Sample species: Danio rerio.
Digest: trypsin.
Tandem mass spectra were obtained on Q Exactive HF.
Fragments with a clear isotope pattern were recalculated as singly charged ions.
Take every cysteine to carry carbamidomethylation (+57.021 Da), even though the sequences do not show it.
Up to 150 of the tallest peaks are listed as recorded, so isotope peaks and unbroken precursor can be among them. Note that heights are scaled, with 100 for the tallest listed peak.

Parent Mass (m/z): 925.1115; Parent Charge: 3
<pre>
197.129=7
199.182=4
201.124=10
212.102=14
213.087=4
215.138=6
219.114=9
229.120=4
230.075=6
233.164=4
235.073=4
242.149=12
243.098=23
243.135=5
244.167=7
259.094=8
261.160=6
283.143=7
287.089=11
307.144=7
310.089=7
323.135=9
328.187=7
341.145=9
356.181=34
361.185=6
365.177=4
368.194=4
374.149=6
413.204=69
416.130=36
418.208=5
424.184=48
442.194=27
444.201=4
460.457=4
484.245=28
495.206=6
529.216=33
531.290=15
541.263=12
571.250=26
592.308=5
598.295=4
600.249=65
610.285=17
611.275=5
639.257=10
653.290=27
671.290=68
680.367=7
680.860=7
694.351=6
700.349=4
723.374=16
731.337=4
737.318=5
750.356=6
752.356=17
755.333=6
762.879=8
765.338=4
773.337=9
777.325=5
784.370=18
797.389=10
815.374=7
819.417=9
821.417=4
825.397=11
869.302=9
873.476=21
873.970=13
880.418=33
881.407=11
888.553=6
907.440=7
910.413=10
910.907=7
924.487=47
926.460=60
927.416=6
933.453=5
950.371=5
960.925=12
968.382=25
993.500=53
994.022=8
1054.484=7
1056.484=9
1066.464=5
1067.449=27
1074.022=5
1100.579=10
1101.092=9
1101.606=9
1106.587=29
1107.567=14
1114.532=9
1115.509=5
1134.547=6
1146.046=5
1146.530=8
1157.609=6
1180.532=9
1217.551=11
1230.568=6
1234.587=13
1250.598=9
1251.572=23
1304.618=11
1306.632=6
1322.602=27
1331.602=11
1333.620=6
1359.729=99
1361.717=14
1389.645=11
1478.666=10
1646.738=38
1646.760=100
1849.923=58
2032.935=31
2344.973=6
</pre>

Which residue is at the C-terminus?
The residue is arginine (R).

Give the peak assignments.
242.149 -> int(LGA) | 243.098 -> b2 | 328.187 -> a3 | 341.145 -> int(GDPA) | 356.181 -> b3 | 413.204 -> b4 | 418.208 -> y3 | 484.245 -> b5 | 531.290 -> y4 | 541.263 -> b6 | 610.285 -> b7-H2O | 723.374 -> b8-H2O | 797.389 -> y6 | 815.374 -> y13-NH3++ | 881.407 -> y14++ | 1054.484 -> y8 | 1217.551 -> y9 | 1331.602 -> y10 | 1478.666 -> y11 | 1646.760 -> y13 | 2032.935 -> y17

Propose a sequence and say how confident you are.
1) (ac)-AELGAGSLLTGDPAFNYQEHELNER [99%]

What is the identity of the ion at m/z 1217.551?
m/z 1217.551 is identified as y9, representing the last 9 residues (YQEHELNER), charge 1+.

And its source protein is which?
Ran-binding protein 10 (ranbp10, Q1LUS8), residues 2 to 26.

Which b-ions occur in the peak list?
b2, b3, b4, b5 and b6.